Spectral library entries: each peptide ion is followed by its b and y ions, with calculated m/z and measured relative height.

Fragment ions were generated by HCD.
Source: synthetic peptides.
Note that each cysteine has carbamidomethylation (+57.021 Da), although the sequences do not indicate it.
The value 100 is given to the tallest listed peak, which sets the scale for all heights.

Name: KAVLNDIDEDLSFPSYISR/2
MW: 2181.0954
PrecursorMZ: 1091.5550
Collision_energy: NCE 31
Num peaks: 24
175.119 19 y1
200.139 14 b2
262.151 20 y2
299.208 31 b3
375.235 10 y3
412.292 29 b4
526.335 8 b5
538.298 8 y4
625.330 11 y5
641.362 29 b6
722.383 100 y6
754.446 16 b7
869.473 53 b8
956.484 47 y8
998.515 9 b9
1069.568 51 y9
1113.542 19 b10
1184.595 25 y10
1226.626 8 b11
1313.658 55 b12
1428.664 58 y12
1460.727 9 b13
1541.748 40 y13
1770.818 38 y15

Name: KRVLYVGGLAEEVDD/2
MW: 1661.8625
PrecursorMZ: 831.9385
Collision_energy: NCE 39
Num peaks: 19
134.045 24 y1
249.072 79 y2
285.203 22 b2
348.140 11 y3
384.272 9 b3
437.269 21 b8 2+
493.811 28 b9 2+
497.356 32 b4
529.329 15 b10 2+
593.851 12 b11 2+
658.372 8 b12 2+
660.419 49 b5
759.488 37 b6
816.509 20 b7
873.531 100 b8
986.615 48 b9
1057.652 39 b10
1186.694 44 b11
1315.737 30 b12

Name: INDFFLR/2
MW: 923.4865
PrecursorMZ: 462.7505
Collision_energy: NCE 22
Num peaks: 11
175.119 9 y1
228.134 36 b2
288.203 10 y2
343.161 15 b3
406.208 4 y6 2+
435.271 35 y3
490.230 2 b4
582.340 27 y4
637.298 1 b5
697.367 100 y5
811.410 98 y6

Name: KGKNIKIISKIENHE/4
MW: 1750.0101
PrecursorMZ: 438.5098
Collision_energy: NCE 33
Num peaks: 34
148.060 62 y1
186.124 34 b2
285.119 65 y2
314.219 10 b3
321.148 21 y5 2+
335.224 17 b6 2+
385.196 17 y6 2+
391.766 17 b7 2+
399.162 52 y3
428.262 7 b4
428.712 45 y7 2+
448.308 10 b8 2+
479.940 3 y12 3+
485.254 45 y8 2+
491.824 28 b9 2+
522.638 7 y13 3+
528.205 100 y4
535.326 3 b14 3+
541.346 48 b5
541.646 72 y14 3+
541.796 52 y9 2+
555.872 21 b10 2+
605.843 21 y10 2+
641.289 79 y5
662.385 7 y11 2+
669.441 17 b6
719.407 17 y12 2+
769.384 14 y6
782.525 7 b7
856.416 45 y7
895.609 7 b8
969.500 14 y8
982.641 7 b9
1082.584 7 y9

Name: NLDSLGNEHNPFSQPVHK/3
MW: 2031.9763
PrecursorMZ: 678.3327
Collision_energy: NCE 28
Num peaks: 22
147.113 1 y1
228.134 26 b2
284.172 7 y2
343.161 6 b3
430.193 3 b4
470.256 3 y8 2+
480.293 12 y4
595.807 2 y10 2+
660.328 2 y11 2+
669.807 2 b12 2+
695.383 6 y6
717.350 3 y12 2+
745.860 33 y13 2+
802.402 12 y14 2+
842.452 2 y7
845.918 33 y15 2+
903.432 100 y16 2+
939.505 16 y8
959.974 3 y17 2+
1053.548 5 y9
1094.486 1 b10
1190.607 2 y10

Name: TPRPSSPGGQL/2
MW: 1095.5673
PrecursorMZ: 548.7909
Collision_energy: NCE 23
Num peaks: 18
132.102 4 y1
260.160 6 y2
317.182 3 y3
355.209 9 b3
362.193 1 b7 2+
390.704 3 b8 2+
419.214 7 b9 2+
471.256 30 y5
483.244 100 b10 2+
498.267 3 y10 2+
539.294 5 b5
558.288 3 y6
626.326 44 b6
742.373 6 y8
780.400 12 b8
837.421 20 b9
898.474 2 y9
965.480 14 b10

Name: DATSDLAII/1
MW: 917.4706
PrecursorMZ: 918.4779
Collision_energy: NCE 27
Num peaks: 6
288.119 10 b3
375.151 6 b4
490.178 32 b5
603.262 35 b6
674.299 100 b7
787.383 23 b8

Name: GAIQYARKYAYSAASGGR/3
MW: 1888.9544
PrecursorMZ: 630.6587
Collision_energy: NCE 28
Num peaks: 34
129.066 5 b2
175.119 6 y1
242.150 46 b3
289.162 8 y3
370.208 10 b4
376.194 24 y4
384.685 3 y8 2+
444.756 2 b8 2+
447.231 43 y5
501.736 1 y10 2+
518.268 43 y6
526.288 26 b9 2+
533.272 4 b5
561.806 23 b10 2+
565.783 2 y11 2+
604.309 3 b6
605.300 84 y7
643.338 10 b11 2+
643.834 16 y12 2+
679.352 39 y13 2+
686.854 6 b12 2+
722.373 5 b13 2+
757.891 4 b14 2+
760.410 6 b7
760.884 87 y14 2+
768.363 40 y8
801.407 1 b15 2+
824.913 100 y15 2+
839.401 28 y9
881.455 23 y16 2+
888.505 10 b8
1002.464 6 y10
1051.568 2 b9
1122.605 3 b10

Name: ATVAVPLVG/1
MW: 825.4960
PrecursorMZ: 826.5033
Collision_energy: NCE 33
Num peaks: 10
173.092 3 b2
175.108 7 y2
272.160 32 b3
288.192 5 y3
343.198 100 b4
385.245 80 y4
442.266 13 b5
484.313 4 y5
539.319 2 b6
652.403 7 b7

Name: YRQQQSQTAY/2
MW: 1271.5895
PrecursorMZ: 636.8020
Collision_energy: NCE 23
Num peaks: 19
182.081 30 y1
253.118 47 y2
320.172 10 b2
354.166 26 y3
448.230 3 b3
460.223 10 b7 2+
482.225 9 y4
510.746 61 b8 2+
546.265 100 b9 2+
555.270 2 y9 2+
569.257 14 y5
576.289 12 b4
697.315 5 y6
704.347 37 b5
791.379 15 b6
919.438 57 b7
953.432 4 y8
1020.486 53 b8
1091.523 24 b9

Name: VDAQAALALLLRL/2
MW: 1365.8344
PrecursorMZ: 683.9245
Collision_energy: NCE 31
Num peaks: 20
132.102 5 y1
215.103 41 b2
286.140 20 b3
288.203 18 y2
401.287 21 y3
414.198 14 b4
485.235 12 b5
514.371 34 y4
556.273 12 b6
627.455 39 y5
669.357 5 b7
698.492 77 y6
740.394 3 b8
811.576 75 y7
853.478 4 b9
882.614 98 y8
953.651 100 y9
1081.709 16 y10
1152.746 11 y11
1267.773 11 y12